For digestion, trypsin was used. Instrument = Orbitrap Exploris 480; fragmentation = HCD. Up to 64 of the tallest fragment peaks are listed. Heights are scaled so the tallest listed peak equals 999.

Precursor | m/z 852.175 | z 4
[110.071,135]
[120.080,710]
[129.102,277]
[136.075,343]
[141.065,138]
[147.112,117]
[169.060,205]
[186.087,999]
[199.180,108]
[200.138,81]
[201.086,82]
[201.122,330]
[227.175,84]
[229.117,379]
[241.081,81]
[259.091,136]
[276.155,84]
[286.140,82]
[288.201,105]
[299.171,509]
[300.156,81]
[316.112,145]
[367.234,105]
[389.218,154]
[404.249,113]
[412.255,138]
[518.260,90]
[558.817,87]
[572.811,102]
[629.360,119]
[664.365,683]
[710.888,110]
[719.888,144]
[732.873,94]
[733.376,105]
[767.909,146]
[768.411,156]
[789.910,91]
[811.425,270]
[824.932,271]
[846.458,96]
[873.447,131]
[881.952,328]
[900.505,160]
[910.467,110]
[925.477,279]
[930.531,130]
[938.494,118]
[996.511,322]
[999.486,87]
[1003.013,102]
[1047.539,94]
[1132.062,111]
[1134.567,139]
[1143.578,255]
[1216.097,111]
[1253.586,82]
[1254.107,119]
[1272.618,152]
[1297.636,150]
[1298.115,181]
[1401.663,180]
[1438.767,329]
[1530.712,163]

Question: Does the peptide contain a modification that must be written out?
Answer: Nope.

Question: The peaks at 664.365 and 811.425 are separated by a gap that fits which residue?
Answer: That is a gap of 147.060, so it matches phenylalanine (F) (residue mass 147.068).

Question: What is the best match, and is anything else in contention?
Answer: ANLIITHHPFIYNNNLEEEFANFPYKEK (confidence 99%)

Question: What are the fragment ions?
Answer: 110.071 -> Imm-H; 120.080 -> Imm-F; 129.102 -> y1-H2O+; 136.075 -> Imm-Y; 147.112 -> y1+; 169.060 -> b2-NH3+; 186.087 -> b2+; 199.180 -> internal LI-CO; 227.175 -> internal LI; 241.081 -> internal EE-H2O; 259.091 -> internal EE; 276.155 -> y2+; 299.171 -> b3+; 389.218 -> internal PYK; 404.249 -> y3+; 412.255 -> b4+; 518.260 -> internal PYKE; 572.811 -> b10++; 629.360 -> b11++; 664.365 -> y5+; 710.888 -> b12++; 767.909 -> b13++; 768.411 -> b13++ M+1; 811.425 -> y6+; 824.932 -> b14++; 873.447 -> b15-NH3++; 881.952 -> b15++; 900.505 -> b8+; 925.477 -> y7+; 938.494 -> b16++; 996.511 -> y8+; 1003.013 -> b17++; 1132.062 -> b19++; 1143.578 -> y9+; 1253.586 -> y20++; 1272.618 -> y10+; 1298.115 -> b22++; 1401.663 -> y11+; 1530.712 -> y12+

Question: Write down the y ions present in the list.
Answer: y1, y2, y3, y5, y6, y7, y8, y9, y10, y11, y12 and y20.